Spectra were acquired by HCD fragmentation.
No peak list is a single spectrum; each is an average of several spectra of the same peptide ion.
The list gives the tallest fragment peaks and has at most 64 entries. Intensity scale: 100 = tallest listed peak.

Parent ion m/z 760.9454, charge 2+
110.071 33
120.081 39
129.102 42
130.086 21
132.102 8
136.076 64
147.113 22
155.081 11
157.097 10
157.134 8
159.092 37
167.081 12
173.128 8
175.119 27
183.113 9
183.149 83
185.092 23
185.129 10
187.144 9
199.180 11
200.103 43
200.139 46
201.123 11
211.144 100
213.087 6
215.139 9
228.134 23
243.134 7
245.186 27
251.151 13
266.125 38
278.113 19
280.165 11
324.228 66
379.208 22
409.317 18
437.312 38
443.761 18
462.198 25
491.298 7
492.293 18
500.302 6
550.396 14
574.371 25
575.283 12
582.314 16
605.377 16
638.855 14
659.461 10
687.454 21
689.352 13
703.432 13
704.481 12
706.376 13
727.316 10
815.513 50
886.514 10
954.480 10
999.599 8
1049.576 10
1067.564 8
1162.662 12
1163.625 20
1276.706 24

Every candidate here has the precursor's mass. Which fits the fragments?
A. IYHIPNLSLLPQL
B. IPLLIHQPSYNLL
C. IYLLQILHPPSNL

IPLLIHQPSYNLL (B). Counting the matched b and y ions gives 1 for A, 14 for B and 1 for C.

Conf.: 0.98
Explained peaks: b2 = 211.14; a2 = 183.15; b3 = 324.23; imm. Y = 136.08; b7 = 815.51; internal NL-CO = 200.14; b4 = 437.31; internal HQ = 266.13; imm. H = 110.07; y2 = 245.19; internal PLLIH = 574.37; internal PSYN = 462.20; b11 = 1276.71; internal PS = 185.09; internal NL = 228.13; internal IHQ = 379.21; b6 = 687.45; internal YN = 278.11; a4 = 409.32; internal LIHQ = 492.29; b5 = 550.40; b11++ = 638.86; internal IH = 251.15; y6 = 706.38; y6-NH3 = 689.35; internal PSYNL = 575.28; b10 = 1162.66; internal PS-H2O = 167.08; a6 = 659.46; internal PS-CO = 157.10; b9 = 999.60; y1 = 132.10; b9-H2O++ = 491.30; b9++ = 500.30